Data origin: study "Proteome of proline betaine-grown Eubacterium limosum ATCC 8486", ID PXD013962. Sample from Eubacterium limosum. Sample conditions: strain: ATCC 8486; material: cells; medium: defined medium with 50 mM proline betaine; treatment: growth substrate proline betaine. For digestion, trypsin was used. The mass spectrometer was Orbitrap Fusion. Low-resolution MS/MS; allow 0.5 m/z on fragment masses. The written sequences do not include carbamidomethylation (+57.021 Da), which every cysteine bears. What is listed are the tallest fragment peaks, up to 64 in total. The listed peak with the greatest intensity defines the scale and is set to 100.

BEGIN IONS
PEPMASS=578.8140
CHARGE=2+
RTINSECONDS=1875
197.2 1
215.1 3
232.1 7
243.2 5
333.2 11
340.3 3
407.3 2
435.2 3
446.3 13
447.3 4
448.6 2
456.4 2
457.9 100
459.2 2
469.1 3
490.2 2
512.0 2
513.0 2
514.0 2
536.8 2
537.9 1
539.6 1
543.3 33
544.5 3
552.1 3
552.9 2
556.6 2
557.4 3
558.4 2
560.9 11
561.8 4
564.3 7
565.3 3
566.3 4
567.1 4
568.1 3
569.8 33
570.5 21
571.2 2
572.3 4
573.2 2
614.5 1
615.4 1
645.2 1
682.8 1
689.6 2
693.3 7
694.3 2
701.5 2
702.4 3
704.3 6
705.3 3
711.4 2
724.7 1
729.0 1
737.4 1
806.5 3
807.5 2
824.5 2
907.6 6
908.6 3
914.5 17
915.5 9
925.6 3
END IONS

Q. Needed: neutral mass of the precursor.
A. The value is 1155.613 Da, the product of (m/z − 1.00728) and 2.

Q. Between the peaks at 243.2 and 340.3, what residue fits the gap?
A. Observed difference: 97.1. Matching residue: proline (P). Residue mass: 97.1.

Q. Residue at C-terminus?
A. The residue is arginine (R).

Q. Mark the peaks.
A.
232.1 → y2
333.2 → y3
446.3 → y4
704.3 → y6
914.5 → y8
457.9 → y8²⁺
243.2 → b2
340.3 → b3
711.4 → b6
824.5 → b7
925.6 → b8
557.4 → y5-H2O
435.2 → b4-H2O
564.3 → b5-H2O
693.3 → b6-H2O
806.5 → b7-H2O
907.6 → b8-H2O
569.8 → precursor-H2O²⁺
447.3 → y4 isotope
565.3 → b5-H2O isotope
694.3 → b6-H2O isotope
705.3 → y6 isotope
908.6 → b8-H2O isotope
915.5 → y8 isotope

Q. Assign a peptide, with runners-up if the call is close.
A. ELPIEELTGR (prob. 0.99)

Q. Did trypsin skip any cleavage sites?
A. Count: 0.